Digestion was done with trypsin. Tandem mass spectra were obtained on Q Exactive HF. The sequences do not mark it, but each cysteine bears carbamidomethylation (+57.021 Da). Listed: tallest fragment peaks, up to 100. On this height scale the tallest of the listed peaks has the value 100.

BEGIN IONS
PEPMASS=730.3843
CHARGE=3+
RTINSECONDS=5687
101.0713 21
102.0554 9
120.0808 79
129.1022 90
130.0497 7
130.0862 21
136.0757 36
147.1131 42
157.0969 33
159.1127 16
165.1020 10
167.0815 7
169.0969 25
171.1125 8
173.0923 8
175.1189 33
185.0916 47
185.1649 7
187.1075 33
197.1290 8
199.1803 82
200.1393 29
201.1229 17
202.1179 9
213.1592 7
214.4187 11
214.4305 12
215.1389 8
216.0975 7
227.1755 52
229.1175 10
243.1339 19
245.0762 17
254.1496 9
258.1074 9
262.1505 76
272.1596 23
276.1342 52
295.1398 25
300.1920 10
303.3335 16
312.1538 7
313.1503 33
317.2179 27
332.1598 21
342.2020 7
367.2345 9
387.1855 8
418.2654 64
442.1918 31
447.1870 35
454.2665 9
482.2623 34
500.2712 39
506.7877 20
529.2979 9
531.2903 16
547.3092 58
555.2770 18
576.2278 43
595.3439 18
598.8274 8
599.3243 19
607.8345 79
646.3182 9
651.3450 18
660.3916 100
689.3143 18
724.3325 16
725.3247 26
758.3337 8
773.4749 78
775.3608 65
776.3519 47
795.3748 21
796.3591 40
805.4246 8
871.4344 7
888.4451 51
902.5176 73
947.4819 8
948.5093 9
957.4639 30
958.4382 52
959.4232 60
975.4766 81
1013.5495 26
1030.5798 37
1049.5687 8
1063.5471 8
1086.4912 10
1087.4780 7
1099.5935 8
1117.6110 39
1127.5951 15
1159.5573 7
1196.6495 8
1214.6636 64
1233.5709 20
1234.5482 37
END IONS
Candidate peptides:
1. KAPAYDELSPSQELLETGIK (0.99)
Modified residues: none; Calculated monoisotopic mass: 2188.1263 Da; Mass error: +2.2 ppm; Share of listed intensity explained: 68%; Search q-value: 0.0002; Neutral mass: 2188.131 Da; Residues the ladder does not order: K1-A2, P3-Y5, G18-I19
Peak annotations:
101.0713,immonium Q
102.0554,immonium E
129.1022,y1-H2O
130.0862,y1-NH3
136.0757,immonium Y
147.1131,y1
157.0969,internal SP-CO
159.1127,y3++
167.0815,internal SP-H2O
169.0969,internal AP
171.1125,internal GI
185.0916,internal SP
199.1803,internal LL-CO
200.1393,b2
201.1229,y4-NH3++
215.1389,internal EL-CO
216.0975,internal SQ
227.1755,internal LL
243.1339,internal EL
245.0762,internal DE
254.1496,internal TGI-H2O
258.1074,internal QE
272.1596,internal TGI
295.1398,internal PSQ-H2O
300.1920,y3-NH3
313.1503,internal PSQ
317.2179,y3
332.1598,internal PAY
418.2654,y4
442.1918,internal PSQE
447.1870,internal PAYD
506.7877,y9-H2O++
529.2979,y5-H2O
531.2903,b5
547.3092,y5
555.2770,internal PSQEL
576.2278,internal PAYDE
598.8274,y11-H2O++
599.3243,y11-NH3++
607.8345,y11++
646.3182,b6
651.3450,y12++
660.3916,y6
689.3143,internal PAYDEL
758.3337,b7-NH3
773.4749,y7
775.3608,b7
888.4451,b8
902.5176,y8
947.4819,a9
957.4639,b9-H2O
975.4766,b9
1013.5495,y9-NH3
1030.5798,y9
1099.5935,y10-H2O
1117.6110,y10
1159.5573,b11
1196.6495,y11-H2O
1214.6636,y11